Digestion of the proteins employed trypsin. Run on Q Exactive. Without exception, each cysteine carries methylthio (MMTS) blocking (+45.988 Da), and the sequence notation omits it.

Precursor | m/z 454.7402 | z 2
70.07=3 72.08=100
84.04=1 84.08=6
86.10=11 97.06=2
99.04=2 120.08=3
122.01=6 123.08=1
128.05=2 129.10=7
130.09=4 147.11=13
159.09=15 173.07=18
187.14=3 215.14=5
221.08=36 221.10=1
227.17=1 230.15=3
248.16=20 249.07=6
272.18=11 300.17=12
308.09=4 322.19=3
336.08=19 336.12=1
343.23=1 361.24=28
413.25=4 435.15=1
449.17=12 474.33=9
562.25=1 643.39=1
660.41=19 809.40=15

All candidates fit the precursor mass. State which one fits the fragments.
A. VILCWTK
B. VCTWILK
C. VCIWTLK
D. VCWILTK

Candidate D, VCWILTK. Number of matched b and y ions: 3 for A, 4 for B, 5 for C and 8 for D.

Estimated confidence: 99%
Fragment ions: y1 at 147.11; y2 at 248.16; y3 at 361.24; y4 at 474.33; y5 at 660.41; y6 at 809.40; b2 at 249.07; b3 at 435.15; y1-18 at 129.10; y1-17 at 130.09; y2-18 at 230.15; y3-18 at 343.23; y5-17(2+) at 322.19; a2 at 221.08; int LT-28 at 187.14; int LT at 215.14; int IL at 227.17; int WI-28 at 272.18; int WI at 300.17; int CW-28 at 308.09; int CW at 336.08; int WIL at 413.25; int CWI at 449.17; int CWIL at 562.25; immonium V at 72.08; immonium K-17 at 84.08; immonium L/I at 86.10; immonium W at 159.09